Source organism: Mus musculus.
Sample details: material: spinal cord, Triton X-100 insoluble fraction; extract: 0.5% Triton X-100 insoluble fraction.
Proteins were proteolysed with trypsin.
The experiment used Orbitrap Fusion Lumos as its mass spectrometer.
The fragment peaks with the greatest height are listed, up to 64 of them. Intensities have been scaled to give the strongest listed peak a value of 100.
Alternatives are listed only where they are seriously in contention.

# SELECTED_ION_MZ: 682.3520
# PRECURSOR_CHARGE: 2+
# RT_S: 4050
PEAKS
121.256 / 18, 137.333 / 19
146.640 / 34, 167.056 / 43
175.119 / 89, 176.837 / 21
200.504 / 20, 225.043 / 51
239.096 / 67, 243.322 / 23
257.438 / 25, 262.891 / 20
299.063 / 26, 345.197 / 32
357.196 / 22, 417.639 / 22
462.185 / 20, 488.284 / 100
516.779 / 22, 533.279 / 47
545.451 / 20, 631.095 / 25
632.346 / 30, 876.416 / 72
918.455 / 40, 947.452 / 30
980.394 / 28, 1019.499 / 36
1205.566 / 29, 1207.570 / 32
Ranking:
1. (tmt)-DTSVEDALER, probability 0.99
Theoretical neutral mass: 1362.6830 Da
Error: +4.7 ppm
Matched intensity: 45%
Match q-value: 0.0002
Protein match: Large ribosomal subunit protein uL24m (Mrpl24, Q9CQ06)
Taxon: Mus musculus
Neutral mass: 1362.689 Da
Peak assignments:
175.12 → y(1) +R
488.28 → y(4) +ALE
918.46 → y(8)
1019.50 → y(9) +T
345.20 → b(1) +(tmt)-D
533.28 → b(3) +TS
632.35 → b(4) +V
876.42 → b(6) +ED
947.45 → b(7) +A